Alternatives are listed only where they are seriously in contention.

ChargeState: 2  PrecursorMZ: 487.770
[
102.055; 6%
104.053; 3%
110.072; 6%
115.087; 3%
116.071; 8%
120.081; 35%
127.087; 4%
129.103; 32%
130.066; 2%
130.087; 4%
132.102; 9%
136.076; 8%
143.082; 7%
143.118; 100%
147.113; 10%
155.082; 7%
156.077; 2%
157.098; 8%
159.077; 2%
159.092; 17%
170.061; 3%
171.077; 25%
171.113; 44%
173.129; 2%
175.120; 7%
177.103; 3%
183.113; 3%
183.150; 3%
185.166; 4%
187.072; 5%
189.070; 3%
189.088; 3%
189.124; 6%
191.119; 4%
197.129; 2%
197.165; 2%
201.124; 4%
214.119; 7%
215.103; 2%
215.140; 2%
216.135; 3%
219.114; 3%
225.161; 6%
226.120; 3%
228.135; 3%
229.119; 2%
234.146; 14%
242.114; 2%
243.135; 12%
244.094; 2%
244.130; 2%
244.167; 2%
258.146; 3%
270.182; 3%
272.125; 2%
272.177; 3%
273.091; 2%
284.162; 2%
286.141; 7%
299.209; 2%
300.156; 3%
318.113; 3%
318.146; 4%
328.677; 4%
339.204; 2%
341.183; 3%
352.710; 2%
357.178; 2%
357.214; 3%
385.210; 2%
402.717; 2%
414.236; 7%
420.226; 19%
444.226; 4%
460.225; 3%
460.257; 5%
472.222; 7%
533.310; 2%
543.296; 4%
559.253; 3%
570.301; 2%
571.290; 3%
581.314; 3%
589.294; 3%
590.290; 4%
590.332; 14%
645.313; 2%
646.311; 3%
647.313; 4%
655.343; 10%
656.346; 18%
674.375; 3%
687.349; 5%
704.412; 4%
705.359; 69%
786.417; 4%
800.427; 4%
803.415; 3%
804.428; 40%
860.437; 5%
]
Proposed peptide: GLVN(+0.98)GLWSK
Conf.: near certain, 99%
Modifications: deamidation on N4
Chemical formula: C45H71N11O13
Calculated monoisotopic mass: 973.5233 Da
Bond coverage: 7 of 8
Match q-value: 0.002
Residues the ladder does not order: G1-L2
What each peak is: 129.103 is y1-H2O; 130.087 is y1-NH3; 143.118 is a2; 147.113 is y1; 159.092 is Imm-W; 171.113 is b2; 215.103 is internal-VN(+0.98); 216.135 is y2-H2O; 234.146 is y2; 270.182 is b3; 272.125 is internal-VN(+0.98)G; 286.141 is internal-N(+0.98)GL; 357.214 is a4; 385.210 is b4; 402.717 is y7 2+; 420.226 is y3; 444.226 is internal-GLWS; 472.222 is internal-N(+0.98)GLW; 533.310 is y4; 590.332 is y5; 687.349 is y6-H2O; 705.359 is y6; 786.417 is y7-H2O; 804.428 is y7

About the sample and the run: Sample details: organism: Panthera tigris; material: bone; setting: modern museum specimen; extract: ammonium bicarbonate extraction, trypsin digestion. enzyme=trypsin. MS/MS on Orbitrap Exploris 480, fragmentation by HCD.